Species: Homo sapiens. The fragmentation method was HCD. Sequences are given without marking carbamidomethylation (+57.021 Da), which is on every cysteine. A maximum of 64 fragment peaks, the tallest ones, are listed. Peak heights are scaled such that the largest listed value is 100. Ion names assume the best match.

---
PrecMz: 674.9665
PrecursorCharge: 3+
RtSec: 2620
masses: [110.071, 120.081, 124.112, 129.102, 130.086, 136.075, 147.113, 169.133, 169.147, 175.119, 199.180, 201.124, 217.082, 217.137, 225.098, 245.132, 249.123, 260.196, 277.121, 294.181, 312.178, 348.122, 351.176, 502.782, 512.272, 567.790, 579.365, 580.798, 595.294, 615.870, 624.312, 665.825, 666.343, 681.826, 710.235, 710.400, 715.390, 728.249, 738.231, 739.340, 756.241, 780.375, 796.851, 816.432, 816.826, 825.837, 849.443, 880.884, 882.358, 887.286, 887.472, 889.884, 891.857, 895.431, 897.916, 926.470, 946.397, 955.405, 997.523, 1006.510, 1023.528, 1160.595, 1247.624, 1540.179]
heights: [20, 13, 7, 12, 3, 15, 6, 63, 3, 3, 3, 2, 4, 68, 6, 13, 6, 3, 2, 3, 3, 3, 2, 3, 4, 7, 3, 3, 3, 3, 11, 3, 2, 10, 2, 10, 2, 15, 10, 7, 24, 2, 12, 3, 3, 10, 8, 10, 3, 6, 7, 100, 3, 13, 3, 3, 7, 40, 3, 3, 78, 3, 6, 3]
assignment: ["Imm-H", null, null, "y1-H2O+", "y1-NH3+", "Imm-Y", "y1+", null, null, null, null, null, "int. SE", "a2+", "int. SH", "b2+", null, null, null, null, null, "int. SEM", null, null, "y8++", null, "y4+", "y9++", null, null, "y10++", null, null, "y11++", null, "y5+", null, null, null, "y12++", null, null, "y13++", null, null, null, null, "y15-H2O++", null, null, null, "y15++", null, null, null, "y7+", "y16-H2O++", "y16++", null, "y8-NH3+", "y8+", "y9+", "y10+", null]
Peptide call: IMGEDDDSHPSEMRLYK
How sure: secure, 98%
Alternative assignments: n/a
Modifications: none
Formula: C84H131N23O31S2
Calculated monoisotopic mass: 2021.8823 Da
Mass error: -2.3 ppm
Share of listed intensity explained: 64%
Bonds covered: 12 of 16
Organism: Homo sapiens
Neutral mass: 2021.878 Da
Residues the ladder does not order: G3-E4, S11-E12, R14-Y16